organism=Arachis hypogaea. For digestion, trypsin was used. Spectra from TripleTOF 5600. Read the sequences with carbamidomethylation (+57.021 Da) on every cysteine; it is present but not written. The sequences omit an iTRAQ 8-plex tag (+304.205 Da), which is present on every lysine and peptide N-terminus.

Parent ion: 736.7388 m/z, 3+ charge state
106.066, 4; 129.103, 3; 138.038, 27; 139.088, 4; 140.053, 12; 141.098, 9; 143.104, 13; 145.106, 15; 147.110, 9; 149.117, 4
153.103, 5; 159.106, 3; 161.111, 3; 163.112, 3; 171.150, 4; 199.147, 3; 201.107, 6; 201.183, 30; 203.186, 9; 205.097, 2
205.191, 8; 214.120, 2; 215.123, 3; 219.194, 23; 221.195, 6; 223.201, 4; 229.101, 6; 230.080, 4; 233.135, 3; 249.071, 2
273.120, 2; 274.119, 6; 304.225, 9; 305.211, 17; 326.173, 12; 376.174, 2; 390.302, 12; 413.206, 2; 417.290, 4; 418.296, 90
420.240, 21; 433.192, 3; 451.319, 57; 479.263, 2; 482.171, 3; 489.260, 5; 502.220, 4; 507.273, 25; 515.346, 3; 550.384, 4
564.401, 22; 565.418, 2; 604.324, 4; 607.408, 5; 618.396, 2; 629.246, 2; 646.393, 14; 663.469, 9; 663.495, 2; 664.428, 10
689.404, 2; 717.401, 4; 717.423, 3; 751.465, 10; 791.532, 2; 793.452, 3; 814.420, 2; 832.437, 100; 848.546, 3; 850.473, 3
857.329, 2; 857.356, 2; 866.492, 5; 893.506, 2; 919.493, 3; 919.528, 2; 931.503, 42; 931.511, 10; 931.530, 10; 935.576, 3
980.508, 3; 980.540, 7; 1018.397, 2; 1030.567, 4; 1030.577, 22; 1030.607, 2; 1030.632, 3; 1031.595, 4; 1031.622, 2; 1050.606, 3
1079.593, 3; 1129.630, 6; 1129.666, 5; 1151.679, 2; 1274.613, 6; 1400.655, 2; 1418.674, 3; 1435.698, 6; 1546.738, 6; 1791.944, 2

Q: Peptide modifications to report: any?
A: No, nothing to report.

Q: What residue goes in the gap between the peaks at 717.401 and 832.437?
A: Gap of 115.036 observed, consistent with residue mass 115.027 for aspartate (D).

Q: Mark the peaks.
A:
451.319  y1
550.384  y2
607.408  y3
664.428  y4
751.465  y5
866.492  y6
980.540  y7
1079.593  y8
420.240  b1
507.273  b2
604.324  b3
717.401  b4
832.437  b5
931.503  b6
1030.577  b7
1129.630  b8
489.260  b2-H2O
814.420  b5-H2O
214.120  int GGV
326.173  int PLD
413.206  int SPLD
305.211  intact tag

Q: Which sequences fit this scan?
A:
1. DSPLDVVVVNDSGGVK (0.90)

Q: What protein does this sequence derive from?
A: EF-hand domain-containing protein (Ahy_B08g092177, A0A444Y3F0), residues 262 to 277 (shared; other genes: 3).

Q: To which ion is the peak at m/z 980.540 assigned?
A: Assignment for m/z 980.540: y7, i.e. the last 7 residues (NDSGGVK), charge 1+.

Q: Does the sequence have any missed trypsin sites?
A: No, none.

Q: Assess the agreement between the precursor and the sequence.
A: The error is -14.2 ppm, given a calculated m/z of 736.7492.